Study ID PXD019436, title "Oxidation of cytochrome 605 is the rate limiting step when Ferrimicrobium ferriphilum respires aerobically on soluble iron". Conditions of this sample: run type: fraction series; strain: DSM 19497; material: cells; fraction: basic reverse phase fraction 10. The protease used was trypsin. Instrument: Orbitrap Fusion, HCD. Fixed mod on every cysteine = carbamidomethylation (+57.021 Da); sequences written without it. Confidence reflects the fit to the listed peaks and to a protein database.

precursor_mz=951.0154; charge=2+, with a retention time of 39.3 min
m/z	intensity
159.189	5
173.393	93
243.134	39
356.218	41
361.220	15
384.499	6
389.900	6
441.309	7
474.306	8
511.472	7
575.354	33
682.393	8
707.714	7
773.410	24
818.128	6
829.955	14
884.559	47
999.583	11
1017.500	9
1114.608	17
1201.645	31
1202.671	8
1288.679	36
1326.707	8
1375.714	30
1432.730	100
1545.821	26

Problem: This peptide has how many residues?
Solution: The peptide is 18 residues long.

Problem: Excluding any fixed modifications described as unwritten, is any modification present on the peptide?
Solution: The answer is no.

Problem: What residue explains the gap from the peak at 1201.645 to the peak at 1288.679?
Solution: For a gap of 87.034, the match is serine (S), with residue mass 87.032.

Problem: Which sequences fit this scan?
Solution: IEIIGSSSDDPLVTISVR, probability 0.99

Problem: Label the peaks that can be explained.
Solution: 243.134 = b2, 356.218 = b3, 361.220 = y3, 474.306 = y4, 575.354 = y5, 773.410 = y15^2, 829.955 = y16^2, 884.559 = y8, 999.583 = y9, 1114.608 = y10, 1201.645 = y11, 1288.679 = y12, 1375.714 = y13, 1432.730 = y14, 1545.821 = y15